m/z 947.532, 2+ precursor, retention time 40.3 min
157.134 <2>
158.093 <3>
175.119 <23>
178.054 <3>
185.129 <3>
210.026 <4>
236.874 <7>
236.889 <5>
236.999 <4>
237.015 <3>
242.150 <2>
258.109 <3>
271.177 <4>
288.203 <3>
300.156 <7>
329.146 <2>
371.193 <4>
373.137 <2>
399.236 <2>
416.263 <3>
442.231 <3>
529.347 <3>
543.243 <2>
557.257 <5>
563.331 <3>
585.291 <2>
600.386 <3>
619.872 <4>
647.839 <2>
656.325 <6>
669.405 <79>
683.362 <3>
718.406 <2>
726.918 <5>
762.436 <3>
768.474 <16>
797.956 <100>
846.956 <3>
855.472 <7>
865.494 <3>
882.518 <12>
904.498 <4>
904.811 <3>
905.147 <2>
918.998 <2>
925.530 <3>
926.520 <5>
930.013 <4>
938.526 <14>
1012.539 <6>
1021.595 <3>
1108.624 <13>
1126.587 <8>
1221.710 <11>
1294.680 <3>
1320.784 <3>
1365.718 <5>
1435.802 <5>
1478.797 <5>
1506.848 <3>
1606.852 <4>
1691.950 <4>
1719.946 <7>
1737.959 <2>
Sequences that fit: {"LADAADVISRNPAALQLR": "99%"}
Calculated mass: 1893.0432 Da | Share of listed intensity explained: 89% | Bonds covered: 14 of 17 | Organism: Candidatus Nitrospira | Neutral mass: 1893.049 Da | Order not shown by the fragments: L1-A2, S9-R10, P12-A13
Labelled peaks:
797.956 y(15)++
669.405 y(12)++
175.119 y(1)+
768.474 y(7)+
938.526 precursor-H2O++
1108.624 y(10)-NH3+
882.518 y(8)+
1221.710 y(11)-NH3+
1126.587 b(11)+
300.156 b(3)+
855.472 y(16)++
1719.946 b(17)+
656.325 b(7)+
1012.539 b(10)+
1435.802 y(13)-NH3+
726.918 y(13)++
557.257 b(6)+
1365.718 b(14)+
1478.797 b(15)+
371.193 b(4)+
1691.950 a(17)+
271.177 y(2)-NH3+
619.872 y(11)++
1606.852 b(16)+
258.109 int(ADA)
846.956 y(16)-NH3++
1021.595 y(9)-NH3+
1320.784 y(12)-NH3+
1506.848 y(14)-NH3+
158.093 y(1)-NH3+
683.362 b(14)++
529.347 y(4)+
600.386 y(5)+
288.203 y(2)+
1294.680 b(13)+
185.129 b(2)+
442.231 b(5)+
865.494 y(8)-NH3+
416.263 y(3)+
563.331 y(10)++
762.436 y(14)++
718.406 y(13)-NH3++
399.236 y(3)-NH3+
647.839 b(13)++
373.137 int(DAAD)
329.146 int(ADAA)
242.150 int(LQ)
157.134 a(2)+

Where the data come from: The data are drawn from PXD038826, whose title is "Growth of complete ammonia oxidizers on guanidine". Origin (species): Candidatus Nitrospira inopinata. The digesting enzyme was trypsin. Tandem mass spectra were obtained on Q Exactive HF by means of HCD fragmentation.